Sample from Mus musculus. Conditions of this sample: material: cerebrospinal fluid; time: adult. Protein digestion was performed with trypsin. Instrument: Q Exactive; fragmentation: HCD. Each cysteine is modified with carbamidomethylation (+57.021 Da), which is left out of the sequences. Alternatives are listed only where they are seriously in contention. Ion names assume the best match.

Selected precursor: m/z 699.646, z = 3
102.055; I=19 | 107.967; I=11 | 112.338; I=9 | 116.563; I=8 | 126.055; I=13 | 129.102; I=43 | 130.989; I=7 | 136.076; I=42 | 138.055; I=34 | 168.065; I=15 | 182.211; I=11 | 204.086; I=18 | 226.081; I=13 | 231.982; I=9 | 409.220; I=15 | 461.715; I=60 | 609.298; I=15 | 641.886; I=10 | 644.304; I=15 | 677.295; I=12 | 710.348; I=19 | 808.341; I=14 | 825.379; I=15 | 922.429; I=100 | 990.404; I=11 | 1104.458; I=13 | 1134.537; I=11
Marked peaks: [(409.22, "y3 +FSR"), (609.30, "y5 +AE"), (710.35, "y6 +T"), (825.38, "y7 +D"), (922.43, "y8 +P"), (461.72, "y8^2"), (990.40, "b9"), (1104.46, "b10 +N"), (808.34, "y7-17"), (102.06, "immonium E")]
Possible identities:
- KTADDGCLENAPDTAEFSR (90%)
Formula: C85H133N25O35S
Intensity explained: 50%
Cleavages seen: 7 of 18
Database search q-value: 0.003
Observed mass: 2095.916 Da
Cleavage: one end was not made by the enzyme